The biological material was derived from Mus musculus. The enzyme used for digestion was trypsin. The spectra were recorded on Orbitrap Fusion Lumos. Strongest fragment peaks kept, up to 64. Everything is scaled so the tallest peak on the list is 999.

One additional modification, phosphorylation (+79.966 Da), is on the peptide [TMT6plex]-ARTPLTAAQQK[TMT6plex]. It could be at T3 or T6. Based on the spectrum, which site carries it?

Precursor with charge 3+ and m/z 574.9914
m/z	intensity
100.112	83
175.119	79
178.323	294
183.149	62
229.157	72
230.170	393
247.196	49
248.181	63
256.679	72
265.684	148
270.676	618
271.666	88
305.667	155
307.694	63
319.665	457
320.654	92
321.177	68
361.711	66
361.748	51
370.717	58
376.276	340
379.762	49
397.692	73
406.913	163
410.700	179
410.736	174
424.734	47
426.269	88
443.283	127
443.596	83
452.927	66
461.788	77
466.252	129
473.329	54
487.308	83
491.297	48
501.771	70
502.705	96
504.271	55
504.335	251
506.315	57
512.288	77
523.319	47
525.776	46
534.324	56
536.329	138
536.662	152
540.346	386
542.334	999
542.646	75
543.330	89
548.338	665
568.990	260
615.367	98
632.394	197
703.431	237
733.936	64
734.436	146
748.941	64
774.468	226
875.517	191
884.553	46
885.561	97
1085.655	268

Checked against b(3)++ at 319.665, y(6) at 875.517 and y(8) at 1085.655: T3 fits, no fit for T6. It sits on T3: [TMT6plex]-ART[Phospho]PLTAAQQK[TMT6plex].

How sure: probable
Fragment ions: 229.157 (b(2)++), 230.170 (whole tag), 270.676 (b(3)-H3PO4++), 319.665 (b(3)++), 376.276 (y(1)), 424.734 (b(5)++), 426.269 (b(6)-H3PO4++), 461.788 (b(7)-H3PO4++), 466.252 (b(6)-H2O++), 487.308 (y(2)-NH3), 501.771 (b(7)-H2O++), 504.335 (y(2)), 534.324 (y(8)-H2O++), 540.346 (b(3)-H3PO4), 542.334 (prec-H3PO4+++), 543.330 (y(8)++), 568.990 (prec-H2O+++), 615.367 (y(3)-NH3), 632.394 (y(3)), 703.431 (y(4)), 774.468 (y(5)), 875.517 (y(6)), 1085.655 (y(8))